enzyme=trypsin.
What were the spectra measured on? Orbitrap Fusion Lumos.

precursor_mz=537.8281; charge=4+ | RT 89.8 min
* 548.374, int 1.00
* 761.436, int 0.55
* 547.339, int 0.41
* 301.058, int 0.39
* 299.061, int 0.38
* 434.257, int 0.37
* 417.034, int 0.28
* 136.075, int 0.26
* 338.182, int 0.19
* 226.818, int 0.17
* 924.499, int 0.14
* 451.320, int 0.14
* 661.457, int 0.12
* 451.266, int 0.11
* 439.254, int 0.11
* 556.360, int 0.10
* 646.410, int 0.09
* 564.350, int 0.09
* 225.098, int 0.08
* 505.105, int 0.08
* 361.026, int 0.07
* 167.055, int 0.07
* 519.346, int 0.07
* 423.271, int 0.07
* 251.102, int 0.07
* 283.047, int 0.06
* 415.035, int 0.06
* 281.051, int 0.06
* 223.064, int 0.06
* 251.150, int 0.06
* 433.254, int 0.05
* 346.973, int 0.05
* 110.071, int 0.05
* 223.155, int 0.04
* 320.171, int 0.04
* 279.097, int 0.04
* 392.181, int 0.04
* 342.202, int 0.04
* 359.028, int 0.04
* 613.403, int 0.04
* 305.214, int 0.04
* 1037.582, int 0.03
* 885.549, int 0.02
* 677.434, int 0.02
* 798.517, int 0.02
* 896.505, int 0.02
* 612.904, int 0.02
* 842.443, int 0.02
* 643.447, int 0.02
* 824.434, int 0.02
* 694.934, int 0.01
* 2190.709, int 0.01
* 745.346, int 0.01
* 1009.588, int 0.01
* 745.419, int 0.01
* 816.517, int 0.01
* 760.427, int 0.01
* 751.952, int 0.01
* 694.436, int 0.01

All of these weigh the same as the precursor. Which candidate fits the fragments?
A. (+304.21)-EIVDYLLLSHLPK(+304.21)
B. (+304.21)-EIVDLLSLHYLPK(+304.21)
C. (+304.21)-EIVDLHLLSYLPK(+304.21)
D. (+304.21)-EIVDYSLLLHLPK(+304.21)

A; (+304.21)-EIVDYLLLSHLPK(+304.21). The number of matched b and y ions is 15 for A, 9 for B, 9 for C and 12 for D.

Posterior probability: 0.99
Marked peaks: {"110.07": "H immonium", "136.08": "Y immonium", "223.16": "internal HL-CO", "225.10": "internal SH", "251.10": "internal DY-CO", "251.15": "internal HL", "279.10": "internal DY", "305.21": "intact tag", "320.17": "internal LSH-H2O", "338.18": "internal LSH", "392.18": "internal DYL", "434.26": "b1", "451.27": "internal LLSH", "451.32": "y1", "519.35": "a2", "547.34": "b2", "548.37": "y2", "556.36": "y7++", "612.90": "y8++", "643.45": "y3-H2O", "646.41": "b3", "661.46": "y3", "694.44": "y9++", "694.93": "y9++ isotope", "751.95": "y10++", "761.44": "b4", "798.52": "y4", "885.55": "y5", "896.51": "a5", "924.50": "b5", "1009.59": "a6", "1037.58": "b6"}